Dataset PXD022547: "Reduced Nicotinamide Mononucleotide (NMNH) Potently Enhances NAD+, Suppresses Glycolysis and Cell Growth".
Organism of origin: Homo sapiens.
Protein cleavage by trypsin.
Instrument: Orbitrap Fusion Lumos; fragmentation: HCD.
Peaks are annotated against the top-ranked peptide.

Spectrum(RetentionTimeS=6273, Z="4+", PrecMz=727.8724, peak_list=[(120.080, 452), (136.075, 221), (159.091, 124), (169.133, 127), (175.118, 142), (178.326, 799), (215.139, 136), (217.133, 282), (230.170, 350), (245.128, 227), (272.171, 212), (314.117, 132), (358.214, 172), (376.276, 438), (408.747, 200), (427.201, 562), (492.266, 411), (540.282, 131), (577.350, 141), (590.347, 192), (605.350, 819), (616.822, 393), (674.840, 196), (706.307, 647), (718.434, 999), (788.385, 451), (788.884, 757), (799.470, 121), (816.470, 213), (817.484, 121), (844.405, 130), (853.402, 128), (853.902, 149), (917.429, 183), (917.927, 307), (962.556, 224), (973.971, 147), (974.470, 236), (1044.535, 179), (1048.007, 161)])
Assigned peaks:
ion	m/z
b4	718.43
b3	605.35
y13²⁺ 13C	788.88
immonium F	120.08
y13²⁺	788.39
b2	492.27
y10²⁺	616.82
cleaved tag	230.17
y15²⁺ 13C	917.93
internal PF-CO	217.13
y16²⁺ 13C	974.47
internal PF	245.13
b6	962.56
y2	272.17
y6²⁺	408.75
y15²⁺	917.43
internal LPF	358.21
y16²⁺	973.97
y1	175.12
a3	577.35
Rank 1: (tmt)-DFLLPFLEEPMDTEADLQFRPR - 90%
Modifications: a TMT 6/10/11-plex tag on the N-terminus
Molecular formula: C130[13C]4H203N30[15N]O39S
Calculated monoisotopic mass: 2907.4680 Da
Error: -2.6 ppm
Cleavages seen: 10 of 21
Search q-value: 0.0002
Protein match: 26S proteasome non-ATPase regulatory subunit 3 (PSMD3, O43242)
Protein's organism: Homo sapiens
Observed mass: 2907.460 Da
Order not shown by the fragments: D1-F2, P5-F6, P10-D12, T13-D16, L17-R20